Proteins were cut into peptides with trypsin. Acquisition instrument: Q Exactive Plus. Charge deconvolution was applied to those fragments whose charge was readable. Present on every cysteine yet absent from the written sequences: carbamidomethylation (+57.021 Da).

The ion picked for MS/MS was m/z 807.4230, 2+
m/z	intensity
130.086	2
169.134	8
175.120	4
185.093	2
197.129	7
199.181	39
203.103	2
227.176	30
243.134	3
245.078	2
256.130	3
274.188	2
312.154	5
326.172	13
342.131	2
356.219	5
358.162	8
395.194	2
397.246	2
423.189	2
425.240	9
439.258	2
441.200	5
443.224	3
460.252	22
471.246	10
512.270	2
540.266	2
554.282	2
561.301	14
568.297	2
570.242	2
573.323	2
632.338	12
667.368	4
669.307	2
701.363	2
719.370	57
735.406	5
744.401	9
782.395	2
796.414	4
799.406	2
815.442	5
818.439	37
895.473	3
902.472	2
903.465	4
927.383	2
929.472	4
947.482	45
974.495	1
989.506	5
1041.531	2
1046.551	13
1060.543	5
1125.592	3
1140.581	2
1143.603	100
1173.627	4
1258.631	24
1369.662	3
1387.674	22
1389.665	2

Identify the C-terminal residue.
The residue is arginine (R).

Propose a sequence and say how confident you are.
LLEDPVEVSATPSTR
Confidence in the match: 0.99

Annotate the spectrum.
1143.603 = y11; 719.370 = y7; 947.482 = y9; 199.181 = a2; 818.439 = y8; 227.176 = b2; 1258.631 = y12; 1387.674 = y13; 460.252 = y4; 561.301 = y5; 326.172 = int. PVE; 1046.551 = y10; 632.338 = y6; 471.246 = b4; 425.240 = int. PVEV; 169.134 = int. PV-CO; 358.162 = int. LED; 197.129 = int. PV; 441.200 = int. EDPV; 312.154 = int. DPV; 356.219 = b3; 175.120 = y1; 929.472 = y9-H2O; 796.414 = b7; 667.368 = b6; 1125.592 = y11-H2O; 1369.662 = y13-H2O; 895.473 = b8; 243.134 = int. LE; 443.224 = y4-NH3; 568.297 = b5; 185.093 = int. PS; 245.078 = int. ED; 342.131 = int. EDP; 512.270 = int. PVEVS; 701.363 = y7-H2O

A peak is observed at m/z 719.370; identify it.
The peak at m/z 719.370 belongs to y7, i.e. the last 7 residues (SATPSTR), charge 1+.

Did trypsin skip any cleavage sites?
The peptide contains none.

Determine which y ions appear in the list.
y1, y4, y5, y6, y7, y8, y9, y10, y11, y12 and y13.